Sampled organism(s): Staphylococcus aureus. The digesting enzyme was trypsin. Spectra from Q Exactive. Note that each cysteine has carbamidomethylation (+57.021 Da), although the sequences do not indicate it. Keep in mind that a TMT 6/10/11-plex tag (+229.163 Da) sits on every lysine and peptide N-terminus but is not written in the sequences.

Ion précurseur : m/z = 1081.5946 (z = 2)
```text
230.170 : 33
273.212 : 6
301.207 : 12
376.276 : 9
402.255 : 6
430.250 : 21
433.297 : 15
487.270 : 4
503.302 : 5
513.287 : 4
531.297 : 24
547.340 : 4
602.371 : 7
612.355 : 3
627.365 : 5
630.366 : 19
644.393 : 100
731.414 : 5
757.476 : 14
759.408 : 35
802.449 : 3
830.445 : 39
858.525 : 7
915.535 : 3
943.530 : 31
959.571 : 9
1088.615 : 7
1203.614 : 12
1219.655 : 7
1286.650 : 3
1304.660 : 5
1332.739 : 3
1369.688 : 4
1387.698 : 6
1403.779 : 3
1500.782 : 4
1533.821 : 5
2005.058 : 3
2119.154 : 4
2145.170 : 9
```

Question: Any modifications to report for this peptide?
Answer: No.

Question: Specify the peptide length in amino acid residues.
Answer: It contains 16 residues.

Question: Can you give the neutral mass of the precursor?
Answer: With 1.00728 as the proton mass, (m/z − 1.00728) × 2 = 2161.175 Da.

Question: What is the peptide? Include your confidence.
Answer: AETVEALMETTLPNGK (confidence 0.99)

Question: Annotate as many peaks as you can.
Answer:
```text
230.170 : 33 cleaved tag
273.212 : 6 a1
301.207 : 12 b1
376.276 : 9 y1
402.255 : 6 a2
430.250 : 21 b2
433.297 : 15 y2
487.270 : 4 unknown
503.302 : 5 a3
513.287 : 4 b3-18
531.297 : 24 b3
547.340 : 4 y3
602.371 : 7 a4
612.355 : 3 b4-18
627.365 : 5 y4-17
630.366 : 19 b4
644.393 : 100 y4
731.414 : 5 a5
757.476 : 14 y5
759.408 : 35 b5
802.449 : 3 a6
830.445 : 39 b6
858.525 : 7 y6
915.535 : 3 a7
943.530 : 31 b7
959.571 : 9 y7
1088.615 : 7 y8
1203.614 : 12 b9
1219.655 : 7 y9
1286.650 : 3 b10-18
1304.660 : 5 b10
1332.739 : 3 y10
1369.688 : 4 unknown
1387.698 : 6 b11-18
1403.779 : 3 y11
1500.782 : 4 b12-18
1533.821 : 5 unknown
2005.058 : 3 unknown
2119.154 : 4 unknown
2145.170 : 9 unknown
```

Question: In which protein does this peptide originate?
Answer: Elongation factor Ts (tsf, P64054), residues 105 to 120.

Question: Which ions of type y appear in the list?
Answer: y1, y2, y3, y4, y5, y6, y7, y8, y9, y10 and y11.

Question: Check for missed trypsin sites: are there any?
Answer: It has none.

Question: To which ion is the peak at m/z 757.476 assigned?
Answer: The signal at m/z 757.476 corresponds to y5, namely the last 5 residues (LPNGK), charge 1+.